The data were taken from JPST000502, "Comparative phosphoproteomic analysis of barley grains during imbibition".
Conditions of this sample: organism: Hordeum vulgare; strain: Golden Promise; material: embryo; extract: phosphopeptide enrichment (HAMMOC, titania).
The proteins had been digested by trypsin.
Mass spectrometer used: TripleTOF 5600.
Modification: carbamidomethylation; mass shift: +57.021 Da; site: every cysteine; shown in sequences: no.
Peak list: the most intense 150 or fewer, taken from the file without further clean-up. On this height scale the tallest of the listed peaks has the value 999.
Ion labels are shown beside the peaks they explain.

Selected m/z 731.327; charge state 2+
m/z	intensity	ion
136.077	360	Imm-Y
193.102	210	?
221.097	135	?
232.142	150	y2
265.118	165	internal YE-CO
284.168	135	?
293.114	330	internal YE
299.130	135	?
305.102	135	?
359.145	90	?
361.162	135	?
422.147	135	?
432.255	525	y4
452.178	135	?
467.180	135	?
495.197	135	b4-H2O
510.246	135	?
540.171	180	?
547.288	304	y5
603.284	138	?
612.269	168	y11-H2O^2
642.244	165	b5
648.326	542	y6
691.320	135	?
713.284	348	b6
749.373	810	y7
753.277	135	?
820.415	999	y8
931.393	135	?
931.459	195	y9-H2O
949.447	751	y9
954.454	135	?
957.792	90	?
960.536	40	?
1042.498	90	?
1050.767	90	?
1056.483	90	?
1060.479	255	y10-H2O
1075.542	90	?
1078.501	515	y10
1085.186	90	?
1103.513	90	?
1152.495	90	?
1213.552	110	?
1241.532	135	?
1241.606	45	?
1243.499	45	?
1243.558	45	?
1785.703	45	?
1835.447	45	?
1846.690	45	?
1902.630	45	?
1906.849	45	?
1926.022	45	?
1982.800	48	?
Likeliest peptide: GYYEEATTDSLGR
Posterior probability: 0.99
Could also be: n/a
Chemical formula: C62H92N16O25; Explained intensity: 64%; Observed mass: 1460.639 Da; Order not fixed by the main ion series: G1-Y3, S10-L11, G12-R13